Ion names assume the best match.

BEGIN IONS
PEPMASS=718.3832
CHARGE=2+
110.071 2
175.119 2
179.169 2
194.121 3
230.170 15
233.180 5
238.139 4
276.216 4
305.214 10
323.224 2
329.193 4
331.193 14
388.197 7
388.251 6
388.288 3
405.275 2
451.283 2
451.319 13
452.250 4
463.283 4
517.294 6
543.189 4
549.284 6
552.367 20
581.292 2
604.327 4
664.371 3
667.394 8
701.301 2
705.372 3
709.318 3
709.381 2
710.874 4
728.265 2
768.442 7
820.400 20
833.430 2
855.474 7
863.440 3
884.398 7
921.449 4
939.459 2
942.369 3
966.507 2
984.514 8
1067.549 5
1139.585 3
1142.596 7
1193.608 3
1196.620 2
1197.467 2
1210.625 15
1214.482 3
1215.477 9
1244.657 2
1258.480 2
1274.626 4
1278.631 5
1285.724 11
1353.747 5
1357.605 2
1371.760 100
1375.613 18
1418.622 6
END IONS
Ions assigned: 451.319 y1 | 552.367 y2 | 667.394 y3 | 768.442 y4 | 855.474 y5 | 984.514 y6 | 452.250 b1 | 581.292 b2 | 884.398 b5 | 966.507 y6-H2O | 517.294 b2-CH4SO | 604.327 b3-CH4SO | 705.372 b4-CH4SO | 820.400 b5-CH4SO | 921.449 b6-CH4SO | 709.381 precursor-H2O++ | 305.214 intact tag
Top hit: [TMTpro]-M[Oxidation]ESTDTK[TMTpro]
Estimated probability: 99%
Molecular formula: C47[13C]14H104N10[15N]4O22S; Measured neutral mass: 1434.752 Da

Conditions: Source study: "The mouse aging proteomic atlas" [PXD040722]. The sample under study is from Mus musculus. Sample details: strain: C57BL/6J; genotype: wild type; mixed in run: ages 6, 15, 24 and 30 months. The proteins were cleaved with trypsin. Measured on Orbitrap Fusion Lumos.